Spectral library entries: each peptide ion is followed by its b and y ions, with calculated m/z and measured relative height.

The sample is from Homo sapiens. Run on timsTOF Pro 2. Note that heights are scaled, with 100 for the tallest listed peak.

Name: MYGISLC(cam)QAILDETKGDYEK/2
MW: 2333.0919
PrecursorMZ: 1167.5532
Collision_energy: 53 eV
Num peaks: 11
352.133 73 b3
465.217 100 b4
552.249 22 b5
611.267 85 y5
665.333 82 b6
825.363 49 b7
840.410 58 y7
969.452 63 y8
1137.543 70 b10
1197.563 48 y10
1381.685 45 y12

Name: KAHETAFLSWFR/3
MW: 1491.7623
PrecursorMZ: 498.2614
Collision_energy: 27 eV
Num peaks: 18
284.148 43 b5^2+
322.187 42 y2
337.198 14 b3
393.201 26 b7^2+
428.229 42 y6^2+
466.241 13 b4
508.267 52 y3
567.289 24 b5
586.298 13 b10^2+
595.299 100 y4
638.326 48 b6
682.841 34 y11^2+
708.383 64 y5
785.394 52 b7
855.451 21 y6
898.478 17 b8
926.488 42 y7
985.510 7 b9

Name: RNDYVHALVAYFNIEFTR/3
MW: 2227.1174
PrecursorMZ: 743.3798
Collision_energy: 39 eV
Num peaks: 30
386.178 19 b3
390.206 13 y6^2+
393.188 100 b6^2+
423.235 26 y3
428.707 52 b7^2+
463.740 32 y7^2+
485.249 41 b8^2+
534.783 44 b9^2+
549.242 27 b4
552.278 12 y4
570.301 55 b10^2+
580.790 19 y9^2+
648.310 72 b5
651.833 25 b11^2+
665.362 30 y5
725.367 20 b12^2+
779.405 24 y6
782.389 34 b13^2+
785.369 34 b6
790.915 20 y13^2+
856.406 2 b7
903.452 22 b15^2+
926.473 31 y7
969.490 13 b8
1089.536 5 y8
1139.596 15 b10
1160.573 49 y9
1259.642 18 y10
1372.726 17 y11
1443.763 11 y12

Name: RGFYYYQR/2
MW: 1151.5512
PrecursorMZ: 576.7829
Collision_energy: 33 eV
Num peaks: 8
524.262 68 b4
629.304 74 y4
687.325 94 b5
792.367 68 y5
850.388 52 b6
939.436 66 y6
978.447 69 b7
996.457 100 y7

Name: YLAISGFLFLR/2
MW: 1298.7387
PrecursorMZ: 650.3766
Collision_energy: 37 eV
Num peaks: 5
348.192 62 b3
752.445 60 y6
839.477 83 y7
952.561 93 y8
1023.599 100 y9

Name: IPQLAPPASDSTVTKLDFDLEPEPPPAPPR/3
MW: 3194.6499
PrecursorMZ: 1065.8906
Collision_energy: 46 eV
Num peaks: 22
211.144 42 b2
339.203 70 b3
369.224 100 y3
452.287 77 b4
523.324 47 b5
537.314 33 y5
731.372 51 y13^2+
731.420 63 y7
788.466 62 b8
860.462 30 y8
941.501 39 b18^2+
957.515 43 y9
999.015 51 b19^2+
1055.557 53 b20^2+
1086.558 17 y10
1120.078 48 b21^2+
1233.126 37 b23^2+
1314.669 26 y12
1337.174 37 y25^2+
1372.693 11 y26^2+
1462.750 18 b28^2+
1493.264 30 y28^2+

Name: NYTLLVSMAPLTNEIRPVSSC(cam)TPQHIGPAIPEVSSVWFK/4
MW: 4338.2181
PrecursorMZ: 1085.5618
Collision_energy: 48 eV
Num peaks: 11
278.114 79 b2
379.161 98 b3
492.245 100 b4
605.329 76 b5
704.398 76 b6
791.430 85 b7
946.507 97 y17^2+
993.507 91 b9
1078.557 88 y9
1120.562 73 y20^2+
1213.612 66 y22^2+

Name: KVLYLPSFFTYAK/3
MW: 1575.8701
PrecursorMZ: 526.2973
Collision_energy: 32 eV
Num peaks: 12
381.213 89 y3
480.745 84 y8^2+
482.261 76 y4
504.318 100 b4
617.402 100 b5
629.329 91 y5
776.398 43 y6
801.487 33 b7
863.430 23 y7
948.555 62 b8
960.483 41 y8
1196.671 42 b10

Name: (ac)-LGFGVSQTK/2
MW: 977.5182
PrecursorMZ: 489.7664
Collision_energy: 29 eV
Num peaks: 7
248.160 98 y2
417.213 32 b4
562.320 100 y5
619.341 58 y6
731.372 40 b7
766.409 28 y7
832.420 39 b8

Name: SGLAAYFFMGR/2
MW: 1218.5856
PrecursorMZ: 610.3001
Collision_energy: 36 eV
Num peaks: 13
232.140 10 y2
258.145 17 b3
329.182 33 b4
363.181 18 y3
400.219 13 b5
510.249 94 y4
563.282 6 b6
657.318 27 y5
820.381 100 y6
891.418 74 y7
962.455 77 y8
1075.539 8 y9
1132.561 8 y10

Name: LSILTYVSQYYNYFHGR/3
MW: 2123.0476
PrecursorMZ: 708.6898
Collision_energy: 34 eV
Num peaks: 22
314.207 27 b3
340.169 55 y5^2+
369.199 39 y3
516.268 76 y4
528.339 40 b5
560.254 31 y8^2+
624.283 44 y9^2+
667.799 62 y10^2+
679.331 46 y5
691.403 21 b6
717.333 100 y11^2+
793.374 26 y6
798.865 26 y12^2+
849.389 49 y13^2+
905.931 54 y14^2+
956.437 46 y7
962.473 46 y15^2+
1005.989 10 y16^2+
1119.501 29 y8
1247.559 25 y9
1334.591 40 y10
1433.660 44 y11